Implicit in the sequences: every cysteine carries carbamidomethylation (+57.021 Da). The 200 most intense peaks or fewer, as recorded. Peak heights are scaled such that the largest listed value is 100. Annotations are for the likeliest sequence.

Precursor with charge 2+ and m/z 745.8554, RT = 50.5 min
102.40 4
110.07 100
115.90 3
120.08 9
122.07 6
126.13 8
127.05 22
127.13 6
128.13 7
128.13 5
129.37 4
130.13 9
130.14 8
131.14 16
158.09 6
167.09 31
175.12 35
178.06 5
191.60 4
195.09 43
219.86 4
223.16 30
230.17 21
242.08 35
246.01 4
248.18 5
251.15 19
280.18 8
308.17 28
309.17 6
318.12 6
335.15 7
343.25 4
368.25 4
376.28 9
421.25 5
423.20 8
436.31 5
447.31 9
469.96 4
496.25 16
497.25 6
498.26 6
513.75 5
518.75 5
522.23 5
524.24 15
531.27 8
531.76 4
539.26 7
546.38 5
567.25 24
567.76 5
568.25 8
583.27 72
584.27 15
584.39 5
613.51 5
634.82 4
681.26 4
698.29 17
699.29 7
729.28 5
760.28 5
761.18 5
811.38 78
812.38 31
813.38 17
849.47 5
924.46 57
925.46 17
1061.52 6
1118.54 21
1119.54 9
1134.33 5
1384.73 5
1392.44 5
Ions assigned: 110.07 imm H, 811.38 y6, 583.27 y4, 924.46 y7, 195.09 int GH, 242.08 b2-H2O, 175.12 y1, 812.38 y6 13C, 167.09 int GH-CO, 223.16 int HI-CO, 308.17 int LGH, 567.25 b5, 1118.54 y9, 251.15 int HI, 813.38 y6 13C2, 698.29 y5, 925.46 y7 13C, 584.27 y4 13C, 120.08 imm F, 1119.54 y9 13C, 531.27 y8++, 568.25 b5 13C, 423.20 int DLGH, 699.29 y5 13C, 539.26 a5, 335.15 y2, 309.17 int LGH 13C, 158.09 y1-NH3, 1061.52 y8, 318.12 y2-NH3, 421.25 int LGHI, 681.26 y5-NH3
Assignment: [Carbamyl]-TDLGHILDFTCR 99%
Calculated mass: 1489.6984 Da; Matched intensity: 72%; Species: Homo sapiens; Observed mass: 1489.696 Da

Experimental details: organism=Homo sapiens. Sample conditions: strain: U1810; material: lung cancer cell line cells; time: 32 h after transfection; method: TMT-10plex, HiRIEF, Q Exactive. Proteins were proteolysed with trypsin. Peptide fragmentation: HCD.